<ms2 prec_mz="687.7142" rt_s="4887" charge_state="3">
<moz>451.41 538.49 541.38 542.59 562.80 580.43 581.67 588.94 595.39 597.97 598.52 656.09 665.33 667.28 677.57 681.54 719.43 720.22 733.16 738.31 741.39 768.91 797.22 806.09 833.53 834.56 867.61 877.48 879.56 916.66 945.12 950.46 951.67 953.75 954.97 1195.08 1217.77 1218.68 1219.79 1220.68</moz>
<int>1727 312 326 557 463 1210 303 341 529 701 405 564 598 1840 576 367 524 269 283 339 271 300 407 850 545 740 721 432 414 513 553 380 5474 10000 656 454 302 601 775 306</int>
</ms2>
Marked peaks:
451.41: y1
580.43: y2
588.94: b8-H2O++
597.97: b8++
681.54: y3
741.39: b10++
806.09: b11++
867.61: y4
Best hit: (+304.21)-GRFEELSAWTEK(+304.21)
Posterior probability: 99%
Also possible: none found
Elemental formula: C81[13C]14H147N19[15N]4O27
Calculated mass: 2060.1188 Da
Precursor error: +1.0 ppm
Explained intensity: 17%
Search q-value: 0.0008
Source protein: Optineurin (Optn, Q8K3K8)
Position in protein: 67-78
Protein's organism: Mus musculus
Measured neutral mass: 2060.121 Da
Order taken from the database: G1-A8

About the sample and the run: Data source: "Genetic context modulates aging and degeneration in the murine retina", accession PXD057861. Biological source: Mus musculus. Sample conditions: material: retina; mixed conditions: nine mouse strains at 4, 12 and 18 months, both sexes, plus pooled carrier channel. The protein sample was treated with trypsin for digestion. Which instrument and fragmentation? Orbitrap Eclipse and CID. Fragment tolerance: 0.5 m/z.